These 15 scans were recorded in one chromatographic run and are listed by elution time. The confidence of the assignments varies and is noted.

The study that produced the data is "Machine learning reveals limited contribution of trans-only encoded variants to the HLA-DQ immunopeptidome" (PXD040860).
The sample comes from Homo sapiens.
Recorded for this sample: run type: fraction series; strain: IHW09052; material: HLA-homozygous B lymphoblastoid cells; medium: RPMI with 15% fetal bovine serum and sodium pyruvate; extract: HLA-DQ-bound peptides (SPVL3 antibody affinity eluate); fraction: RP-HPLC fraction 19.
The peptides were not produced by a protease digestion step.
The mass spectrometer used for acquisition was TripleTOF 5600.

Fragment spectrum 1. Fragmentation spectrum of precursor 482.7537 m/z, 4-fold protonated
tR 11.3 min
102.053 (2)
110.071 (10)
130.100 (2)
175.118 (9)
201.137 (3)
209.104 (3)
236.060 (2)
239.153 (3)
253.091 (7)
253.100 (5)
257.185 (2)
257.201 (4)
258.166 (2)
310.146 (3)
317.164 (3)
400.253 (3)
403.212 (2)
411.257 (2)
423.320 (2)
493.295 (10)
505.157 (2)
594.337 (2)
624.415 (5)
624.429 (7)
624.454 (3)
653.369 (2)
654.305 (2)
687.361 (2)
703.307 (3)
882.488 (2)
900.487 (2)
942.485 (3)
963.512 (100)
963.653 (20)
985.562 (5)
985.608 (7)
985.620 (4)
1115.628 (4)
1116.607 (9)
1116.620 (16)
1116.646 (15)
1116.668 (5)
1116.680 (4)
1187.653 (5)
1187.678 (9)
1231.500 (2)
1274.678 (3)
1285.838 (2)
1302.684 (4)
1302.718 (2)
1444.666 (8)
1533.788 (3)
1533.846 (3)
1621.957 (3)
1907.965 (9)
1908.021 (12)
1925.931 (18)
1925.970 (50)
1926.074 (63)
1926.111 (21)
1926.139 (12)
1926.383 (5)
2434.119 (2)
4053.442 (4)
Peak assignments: 175.12 y1 +R, 985.61 y8, 493.30 y8++, 1116.62 y9 +M, 1187.68 y10 +A, 594.34 y10++, 1274.68 y11 +S, 1533.79 y14 +AST, 654.31 b6, 110.07 imm(H)
Top hit: WAHASTSAMADRINIKR (0.90)
Modified residues: none; Calculated monoisotopic mass: 1926.9846 Da; Observed mass: 1926.986 Da

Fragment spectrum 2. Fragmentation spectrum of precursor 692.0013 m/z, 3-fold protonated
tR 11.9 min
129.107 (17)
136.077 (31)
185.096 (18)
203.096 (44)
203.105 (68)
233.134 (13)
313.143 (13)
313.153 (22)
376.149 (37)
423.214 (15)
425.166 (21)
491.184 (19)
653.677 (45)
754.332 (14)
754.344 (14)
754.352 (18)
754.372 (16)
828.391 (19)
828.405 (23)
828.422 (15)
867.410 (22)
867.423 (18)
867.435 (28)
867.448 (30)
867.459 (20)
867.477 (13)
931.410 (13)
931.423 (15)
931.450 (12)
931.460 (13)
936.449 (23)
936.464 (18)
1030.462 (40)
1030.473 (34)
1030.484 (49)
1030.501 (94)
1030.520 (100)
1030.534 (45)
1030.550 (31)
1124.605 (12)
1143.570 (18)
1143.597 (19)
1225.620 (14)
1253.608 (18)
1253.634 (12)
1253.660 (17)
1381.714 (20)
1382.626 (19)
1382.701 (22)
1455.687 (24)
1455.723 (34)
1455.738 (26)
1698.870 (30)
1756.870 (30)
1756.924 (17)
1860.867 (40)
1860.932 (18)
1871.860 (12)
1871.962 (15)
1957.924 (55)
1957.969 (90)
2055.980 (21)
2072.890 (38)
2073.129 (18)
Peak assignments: 203.11 y2 +PS, 313.15 y5++ +RHE, 754.34 y6 +E, 867.44 y7 +I, 1030.50 y8 +Y, 1143.57 y9 +I, 1455.72 y12 +PNT, 1698.87 y14 +DK, 931.46 y15++ +Y, 376.15 b3 +DPY, 491.18 b4 +D, 931.41 b8, 1871.86 b15, 936.45 b15++, 136.08 imm(Y)
Top hit: DPYDKPNTIYIERHEPS (0.99)
Modified residues: none; Calculated monoisotopic mass: 2072.9803 Da; Observed mass: 2072.982 Da

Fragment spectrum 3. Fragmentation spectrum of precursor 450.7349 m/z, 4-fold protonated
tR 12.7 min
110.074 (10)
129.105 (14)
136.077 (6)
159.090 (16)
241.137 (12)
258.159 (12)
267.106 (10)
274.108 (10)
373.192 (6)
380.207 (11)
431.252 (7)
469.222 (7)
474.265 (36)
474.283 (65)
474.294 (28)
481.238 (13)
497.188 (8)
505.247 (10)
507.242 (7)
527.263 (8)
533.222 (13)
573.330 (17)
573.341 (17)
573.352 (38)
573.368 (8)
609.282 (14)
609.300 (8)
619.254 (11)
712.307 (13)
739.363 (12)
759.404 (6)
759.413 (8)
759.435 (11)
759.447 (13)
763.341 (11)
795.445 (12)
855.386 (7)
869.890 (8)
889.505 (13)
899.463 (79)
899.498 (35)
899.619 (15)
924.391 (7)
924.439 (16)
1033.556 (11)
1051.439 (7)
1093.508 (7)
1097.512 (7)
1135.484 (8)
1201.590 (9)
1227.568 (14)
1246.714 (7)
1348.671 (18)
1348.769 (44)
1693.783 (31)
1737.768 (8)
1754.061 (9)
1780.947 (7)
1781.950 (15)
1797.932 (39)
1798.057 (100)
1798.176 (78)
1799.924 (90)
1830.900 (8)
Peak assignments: 474.28 y5, 573.35 y6 +V, 759.44 y7 +W, 527.26 b4, 855.39 b8, 1227.57 b11 +SVW, 380.21 b3-H2O, 924.44 b9-H2O, 1799.92 p, 110.07 imm(H), 159.09 imm(W)
Top hit: LFHEPGSSSVWVGGRGK (0.90)
Modified residues: none; Calculated monoisotopic mass: 1798.9115 Da; Observed mass: 1798.910 Da

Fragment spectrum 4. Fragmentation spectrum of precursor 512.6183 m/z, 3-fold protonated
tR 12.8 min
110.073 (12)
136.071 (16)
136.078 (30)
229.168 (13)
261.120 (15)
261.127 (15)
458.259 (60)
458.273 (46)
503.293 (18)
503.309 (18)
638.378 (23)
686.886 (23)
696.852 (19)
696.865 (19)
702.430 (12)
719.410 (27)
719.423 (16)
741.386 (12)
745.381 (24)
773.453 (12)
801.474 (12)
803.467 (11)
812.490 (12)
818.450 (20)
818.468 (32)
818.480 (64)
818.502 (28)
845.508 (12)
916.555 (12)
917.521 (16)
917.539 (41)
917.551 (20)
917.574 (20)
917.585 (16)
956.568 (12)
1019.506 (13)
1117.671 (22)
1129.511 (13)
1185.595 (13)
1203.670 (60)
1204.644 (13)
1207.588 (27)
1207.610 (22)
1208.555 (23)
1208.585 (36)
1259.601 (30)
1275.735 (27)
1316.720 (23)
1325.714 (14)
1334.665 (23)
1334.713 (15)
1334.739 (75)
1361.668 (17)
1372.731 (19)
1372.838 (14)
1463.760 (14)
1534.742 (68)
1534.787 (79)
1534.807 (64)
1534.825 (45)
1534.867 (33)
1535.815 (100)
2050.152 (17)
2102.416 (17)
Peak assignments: 719.41 y6, 818.47 y7 +V, 917.54 y8 +V, 1117.67 y10 +SL, 1275.74 y12 +AS, 638.38 y12++, 686.89 y13++ +P, 261.12 b2 +YP, 136.08 imm(Y)
Top hit: YPASSLVVVRSKTE (0.90)
Modified residues: none; Calculated monoisotopic mass: 1534.8355 Da; Observed mass: 1534.833 Da

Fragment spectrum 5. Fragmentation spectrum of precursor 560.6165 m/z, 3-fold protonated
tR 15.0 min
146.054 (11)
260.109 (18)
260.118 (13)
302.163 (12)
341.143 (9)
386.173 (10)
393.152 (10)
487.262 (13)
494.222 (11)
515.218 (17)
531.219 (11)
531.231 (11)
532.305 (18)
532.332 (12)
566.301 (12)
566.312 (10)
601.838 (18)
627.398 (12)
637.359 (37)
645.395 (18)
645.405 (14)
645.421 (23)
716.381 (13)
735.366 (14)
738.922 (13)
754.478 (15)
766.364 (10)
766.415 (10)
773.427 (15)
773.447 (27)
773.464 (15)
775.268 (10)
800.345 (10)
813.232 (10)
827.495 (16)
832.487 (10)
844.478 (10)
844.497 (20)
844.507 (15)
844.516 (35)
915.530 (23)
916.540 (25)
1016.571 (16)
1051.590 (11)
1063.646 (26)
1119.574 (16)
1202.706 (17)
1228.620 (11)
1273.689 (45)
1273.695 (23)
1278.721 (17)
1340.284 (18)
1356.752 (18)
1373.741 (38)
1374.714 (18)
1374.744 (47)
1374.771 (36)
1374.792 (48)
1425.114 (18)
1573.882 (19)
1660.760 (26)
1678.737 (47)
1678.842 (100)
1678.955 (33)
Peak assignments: -
Top hit: no confident match
Observed mass: 1678.828 Da

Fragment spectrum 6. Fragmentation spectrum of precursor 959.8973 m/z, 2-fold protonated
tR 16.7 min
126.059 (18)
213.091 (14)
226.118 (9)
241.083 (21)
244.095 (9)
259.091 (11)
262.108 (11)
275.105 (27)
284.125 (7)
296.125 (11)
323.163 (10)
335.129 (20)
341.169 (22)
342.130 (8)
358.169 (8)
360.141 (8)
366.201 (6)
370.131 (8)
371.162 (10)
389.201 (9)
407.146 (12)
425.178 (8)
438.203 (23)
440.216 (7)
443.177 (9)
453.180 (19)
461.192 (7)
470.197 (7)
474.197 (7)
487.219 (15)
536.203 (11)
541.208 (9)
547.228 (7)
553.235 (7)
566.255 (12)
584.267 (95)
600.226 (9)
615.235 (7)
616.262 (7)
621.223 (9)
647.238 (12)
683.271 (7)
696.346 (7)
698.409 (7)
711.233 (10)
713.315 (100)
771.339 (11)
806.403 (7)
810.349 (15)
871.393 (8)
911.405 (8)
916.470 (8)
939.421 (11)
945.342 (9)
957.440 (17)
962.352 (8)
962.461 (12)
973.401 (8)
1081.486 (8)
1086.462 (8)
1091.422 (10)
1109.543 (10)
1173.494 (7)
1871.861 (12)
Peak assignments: 262.11 y2 +DQ, 487.22 y4 +PQ, 584.27 y5 +P, 713.32 y6 +E, 810.35 y7 +P, 957.44 y8 +F, 259.09 b2 +EE, 962.35 b8, 244.10 y2-H2O, 470.20 y4-NH3, 566.26 y5-H2O, 939.42 y8-H2O, 241.08 b2-H2O, 370.13 b3-H2O, 600.23 b5-H2O, 945.34 b8-NH3, 1091.42 b9-H2O, 360.14 a3, 226.12 internal-PQ, 438.20 internal-PPQD, 461.19 internal-ETET
Top hit: EEEETETNFPEPPQDQ (0.90)
Modified residues: none; Calculated monoisotopic mass: 1917.7752 Da; Observed mass: 1917.780 Da

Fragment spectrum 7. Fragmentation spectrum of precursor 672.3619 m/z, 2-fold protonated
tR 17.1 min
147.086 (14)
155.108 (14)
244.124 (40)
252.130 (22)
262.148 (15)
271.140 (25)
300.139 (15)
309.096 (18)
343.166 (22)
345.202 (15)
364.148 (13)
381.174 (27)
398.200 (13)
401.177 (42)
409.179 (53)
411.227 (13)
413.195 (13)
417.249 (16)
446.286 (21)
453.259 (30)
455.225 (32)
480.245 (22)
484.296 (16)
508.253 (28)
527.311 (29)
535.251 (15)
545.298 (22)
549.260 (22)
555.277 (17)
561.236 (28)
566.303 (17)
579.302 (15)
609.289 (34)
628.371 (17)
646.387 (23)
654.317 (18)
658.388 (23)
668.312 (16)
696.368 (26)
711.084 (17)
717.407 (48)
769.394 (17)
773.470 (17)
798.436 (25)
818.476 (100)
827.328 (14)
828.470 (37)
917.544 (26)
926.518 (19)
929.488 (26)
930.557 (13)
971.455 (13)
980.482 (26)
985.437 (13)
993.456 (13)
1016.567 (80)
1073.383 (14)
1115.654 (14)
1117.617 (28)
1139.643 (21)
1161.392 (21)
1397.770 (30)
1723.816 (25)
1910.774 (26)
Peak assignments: 262.15 y2 +SR, 646.39 y6, 818.48 y8 +TA, 917.54 y9 +V, 1117.62 y11 +AE, 628.37 y6-H2O, 409.18 b4-H2O, 609.29 b6-H2O
Top hit: EPAEVTATVLASR (0.90)
Modified residues: none; Calculated monoisotopic mass: 1342.7092 Da; Observed mass: 1342.709 Da

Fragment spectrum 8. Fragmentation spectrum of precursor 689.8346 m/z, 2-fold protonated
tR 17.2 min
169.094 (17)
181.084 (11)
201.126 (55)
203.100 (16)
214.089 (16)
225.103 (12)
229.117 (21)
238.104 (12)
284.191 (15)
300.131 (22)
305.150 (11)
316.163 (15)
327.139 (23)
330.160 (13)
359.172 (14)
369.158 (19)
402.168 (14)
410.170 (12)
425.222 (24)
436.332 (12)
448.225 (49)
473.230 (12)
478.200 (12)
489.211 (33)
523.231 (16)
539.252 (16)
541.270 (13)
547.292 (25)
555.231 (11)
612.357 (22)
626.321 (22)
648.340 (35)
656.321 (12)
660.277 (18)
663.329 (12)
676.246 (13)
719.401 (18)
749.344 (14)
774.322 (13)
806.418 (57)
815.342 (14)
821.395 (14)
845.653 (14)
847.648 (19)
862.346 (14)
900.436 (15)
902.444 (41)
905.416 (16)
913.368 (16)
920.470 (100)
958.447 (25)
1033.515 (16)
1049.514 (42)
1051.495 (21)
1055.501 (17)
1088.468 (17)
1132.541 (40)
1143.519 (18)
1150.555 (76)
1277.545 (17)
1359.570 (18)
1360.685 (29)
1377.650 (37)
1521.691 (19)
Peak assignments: 448.23 y3 +SWR, 547.29 y4 +V, 648.34 y5 +T, 806.42 y7 +SA, 920.47 y8 +N, 1049.51 y9 +E, 1150.56 y10 +T, 229.12 b2 +DI, 330.16 b3 +T, 660.28 b6 +ENS, 902.44 y8-H2O, 1132.54 y10-H2O, 555.23 b5-H2O, 815.34 b8-NH3, 201.13 a2
Top hit: DITENSATVSWR (0.99)
Modified residues: none; Calculated monoisotopic mass: 1377.6525 Da; Observed mass: 1377.655 Da

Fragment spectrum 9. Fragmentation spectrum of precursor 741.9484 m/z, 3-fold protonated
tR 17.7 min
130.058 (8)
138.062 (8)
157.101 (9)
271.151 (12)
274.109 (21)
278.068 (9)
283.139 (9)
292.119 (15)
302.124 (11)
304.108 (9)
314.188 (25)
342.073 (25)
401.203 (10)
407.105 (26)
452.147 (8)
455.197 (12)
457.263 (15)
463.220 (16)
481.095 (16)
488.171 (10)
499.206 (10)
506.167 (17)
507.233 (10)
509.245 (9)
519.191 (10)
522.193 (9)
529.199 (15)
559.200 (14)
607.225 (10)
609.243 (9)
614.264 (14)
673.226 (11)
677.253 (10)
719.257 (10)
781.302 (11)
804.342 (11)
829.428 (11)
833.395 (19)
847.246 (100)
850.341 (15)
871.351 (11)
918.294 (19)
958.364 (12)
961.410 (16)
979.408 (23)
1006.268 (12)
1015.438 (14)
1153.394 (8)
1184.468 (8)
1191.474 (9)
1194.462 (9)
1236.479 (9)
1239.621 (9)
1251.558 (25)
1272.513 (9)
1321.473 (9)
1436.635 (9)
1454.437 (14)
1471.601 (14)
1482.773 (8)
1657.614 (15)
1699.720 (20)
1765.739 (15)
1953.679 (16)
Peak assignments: 871.35 y8, 529.20 b5-H2O, 1953.68 b18-H2O
Top hit: PDNYGM(ox)DLNSDDSTDDEAHP (0.60) / anything else (0.40)
Observed mass: 2222.823 Da

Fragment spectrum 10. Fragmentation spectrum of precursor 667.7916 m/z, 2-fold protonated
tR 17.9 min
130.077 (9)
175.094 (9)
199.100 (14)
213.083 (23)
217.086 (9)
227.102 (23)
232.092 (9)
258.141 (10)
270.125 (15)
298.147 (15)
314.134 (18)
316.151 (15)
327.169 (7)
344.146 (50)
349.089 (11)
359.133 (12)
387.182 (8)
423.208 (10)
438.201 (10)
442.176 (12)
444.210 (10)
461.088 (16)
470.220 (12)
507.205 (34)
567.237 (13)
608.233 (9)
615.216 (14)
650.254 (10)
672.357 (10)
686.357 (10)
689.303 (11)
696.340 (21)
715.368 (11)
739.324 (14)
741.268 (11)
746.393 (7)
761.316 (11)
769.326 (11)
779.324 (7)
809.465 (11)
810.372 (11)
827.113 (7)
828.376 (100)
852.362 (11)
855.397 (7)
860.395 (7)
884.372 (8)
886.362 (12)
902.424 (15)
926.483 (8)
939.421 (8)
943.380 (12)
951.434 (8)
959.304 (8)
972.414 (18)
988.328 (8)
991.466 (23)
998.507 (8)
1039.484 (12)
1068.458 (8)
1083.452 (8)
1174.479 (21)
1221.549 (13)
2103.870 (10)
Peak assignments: 387.18 y4, 444.21 y5 +G, 828.38 y9, 344.15 b3 +DDL, 507.21 b4 +Y, 1174.48 b11, 810.37 y9-H2O, 316.15 a3, 314.13 internal-PDT
Top hit: DDLYPDTAGPEAA (0.90)
Modified residues: none; Calculated monoisotopic mass: 1333.5674 Da; Observed mass: 1333.569 Da

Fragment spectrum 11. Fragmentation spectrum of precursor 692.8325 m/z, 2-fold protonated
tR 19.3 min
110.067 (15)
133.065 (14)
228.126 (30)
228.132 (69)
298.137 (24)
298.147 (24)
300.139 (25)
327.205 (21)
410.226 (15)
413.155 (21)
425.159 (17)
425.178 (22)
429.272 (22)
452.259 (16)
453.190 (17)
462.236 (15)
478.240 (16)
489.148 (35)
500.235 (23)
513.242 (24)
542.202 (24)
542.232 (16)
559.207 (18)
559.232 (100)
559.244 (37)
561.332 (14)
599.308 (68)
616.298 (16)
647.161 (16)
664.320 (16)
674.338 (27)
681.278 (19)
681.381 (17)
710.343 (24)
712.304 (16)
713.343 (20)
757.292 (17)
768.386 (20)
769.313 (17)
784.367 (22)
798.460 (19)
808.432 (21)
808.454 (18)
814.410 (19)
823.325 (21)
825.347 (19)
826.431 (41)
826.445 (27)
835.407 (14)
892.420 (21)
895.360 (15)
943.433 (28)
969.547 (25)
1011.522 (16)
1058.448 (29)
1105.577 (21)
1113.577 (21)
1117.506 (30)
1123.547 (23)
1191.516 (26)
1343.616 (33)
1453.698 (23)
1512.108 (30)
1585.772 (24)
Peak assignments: 559.23 y5, 1058.45 y10, 228.13 b2 +LN, 327.21 b3 +V, 713.34 b7, 826.43 b8 +L, 1123.55 b11 +PAE, 542.20 y5-NH3, 808.43 b8-H2O, 298.14 internal-PAE, 500.24 internal-PDSSL
Top hit: LNVPDSSLPAENE (0.90)
Modified residues: none; Calculated monoisotopic mass: 1383.6518 Da; Observed mass: 1383.650 Da

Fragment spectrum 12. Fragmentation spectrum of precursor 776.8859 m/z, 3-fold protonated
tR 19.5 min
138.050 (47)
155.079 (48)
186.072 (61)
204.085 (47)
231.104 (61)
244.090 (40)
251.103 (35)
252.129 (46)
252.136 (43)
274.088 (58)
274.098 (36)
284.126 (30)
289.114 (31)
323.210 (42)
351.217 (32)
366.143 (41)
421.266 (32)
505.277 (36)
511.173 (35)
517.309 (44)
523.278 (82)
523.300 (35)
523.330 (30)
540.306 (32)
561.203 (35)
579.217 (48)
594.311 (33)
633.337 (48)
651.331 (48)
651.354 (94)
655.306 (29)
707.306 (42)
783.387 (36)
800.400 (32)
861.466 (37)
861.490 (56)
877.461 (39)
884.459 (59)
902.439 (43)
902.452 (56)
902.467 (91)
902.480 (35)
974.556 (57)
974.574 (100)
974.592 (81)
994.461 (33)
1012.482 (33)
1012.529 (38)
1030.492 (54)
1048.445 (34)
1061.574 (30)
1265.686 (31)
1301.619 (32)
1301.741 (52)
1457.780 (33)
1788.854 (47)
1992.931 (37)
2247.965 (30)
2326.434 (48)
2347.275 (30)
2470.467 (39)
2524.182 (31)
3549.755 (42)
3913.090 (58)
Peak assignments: -
Top hit: no confident match
Observed mass: 2327.636 Da

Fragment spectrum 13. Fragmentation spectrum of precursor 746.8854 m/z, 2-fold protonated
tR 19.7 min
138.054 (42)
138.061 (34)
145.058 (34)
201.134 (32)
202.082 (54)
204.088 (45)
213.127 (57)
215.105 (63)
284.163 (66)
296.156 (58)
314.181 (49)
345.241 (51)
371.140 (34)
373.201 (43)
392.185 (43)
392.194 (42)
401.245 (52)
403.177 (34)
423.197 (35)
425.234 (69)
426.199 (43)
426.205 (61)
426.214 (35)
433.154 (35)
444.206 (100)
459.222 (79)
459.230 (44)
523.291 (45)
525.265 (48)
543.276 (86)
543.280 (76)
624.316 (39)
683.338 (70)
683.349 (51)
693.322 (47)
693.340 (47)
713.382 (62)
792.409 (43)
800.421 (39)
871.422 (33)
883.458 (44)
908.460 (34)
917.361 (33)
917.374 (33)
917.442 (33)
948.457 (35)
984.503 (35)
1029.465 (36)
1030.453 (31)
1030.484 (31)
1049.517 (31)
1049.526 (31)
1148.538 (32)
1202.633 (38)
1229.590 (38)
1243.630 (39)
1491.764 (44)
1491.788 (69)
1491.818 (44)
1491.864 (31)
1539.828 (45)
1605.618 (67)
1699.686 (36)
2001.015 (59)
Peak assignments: 392.19 y5, 693.34 y8 +TSL, 792.41 y9 +V, 215.11 b2 +VD, 444.21 b4 +TQ, 543.28 b5 +V, 800.42 b8 +GTV, 1202.63 b12, 145.06 y2-H2O, 202.08 y3-H2O, 426.20 b4-H2O, 525.27 b5-H2O, 683.34 b7-H2O, 883.46 b9-H2O
Top hit: VDTQVGTVTSLTAGGS (0.90)
Modified residues: none; Calculated monoisotopic mass: 1491.7417 Da; Observed mass: 1491.756 Da

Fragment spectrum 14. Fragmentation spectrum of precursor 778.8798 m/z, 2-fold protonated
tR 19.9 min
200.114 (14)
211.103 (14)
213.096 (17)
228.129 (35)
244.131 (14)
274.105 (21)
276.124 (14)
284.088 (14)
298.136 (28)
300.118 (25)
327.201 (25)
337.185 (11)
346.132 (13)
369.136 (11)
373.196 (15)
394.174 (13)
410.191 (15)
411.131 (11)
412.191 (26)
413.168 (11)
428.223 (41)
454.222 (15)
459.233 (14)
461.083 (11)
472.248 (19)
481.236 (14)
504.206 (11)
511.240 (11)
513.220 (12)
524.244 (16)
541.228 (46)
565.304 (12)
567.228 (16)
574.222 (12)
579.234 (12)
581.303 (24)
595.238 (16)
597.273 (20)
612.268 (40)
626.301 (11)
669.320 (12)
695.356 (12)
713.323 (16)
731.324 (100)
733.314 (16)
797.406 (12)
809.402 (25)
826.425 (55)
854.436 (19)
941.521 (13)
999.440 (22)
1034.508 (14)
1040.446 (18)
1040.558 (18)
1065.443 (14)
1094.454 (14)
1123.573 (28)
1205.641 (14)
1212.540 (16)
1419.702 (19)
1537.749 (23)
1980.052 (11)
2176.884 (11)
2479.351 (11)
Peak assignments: 731.32 y7, 327.20 b3 +LNV, 826.43 b8, 1123.57 b11 +PAE, 713.32 y7-H2O, 1212.54 y12-H2O, 809.40 b8-NH3, 1419.70 b14-H2O, 300.12 internal-PDS, 541.23 internal-PAENE
Top hit: LNVPDSSLPAENEAT (0.60) / anything else (0.40)
Observed mass: 1555.745 Da

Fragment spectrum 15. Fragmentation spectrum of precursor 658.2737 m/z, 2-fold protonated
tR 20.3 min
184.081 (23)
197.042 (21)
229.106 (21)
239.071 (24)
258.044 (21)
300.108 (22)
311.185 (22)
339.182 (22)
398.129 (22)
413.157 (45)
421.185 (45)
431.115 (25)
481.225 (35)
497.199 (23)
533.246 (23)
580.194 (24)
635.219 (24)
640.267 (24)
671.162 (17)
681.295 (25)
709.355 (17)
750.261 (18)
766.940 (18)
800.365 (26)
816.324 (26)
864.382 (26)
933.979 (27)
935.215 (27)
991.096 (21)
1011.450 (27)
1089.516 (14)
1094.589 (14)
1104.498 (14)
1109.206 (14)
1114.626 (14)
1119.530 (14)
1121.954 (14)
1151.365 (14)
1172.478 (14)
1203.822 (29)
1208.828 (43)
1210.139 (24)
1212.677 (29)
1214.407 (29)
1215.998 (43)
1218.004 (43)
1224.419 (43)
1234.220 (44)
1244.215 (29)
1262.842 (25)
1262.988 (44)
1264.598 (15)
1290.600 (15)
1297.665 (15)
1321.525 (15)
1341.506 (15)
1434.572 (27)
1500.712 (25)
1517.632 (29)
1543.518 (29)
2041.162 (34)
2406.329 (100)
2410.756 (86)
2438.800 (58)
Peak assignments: -
Top hit: none found
Observed mass: 1314.533 Da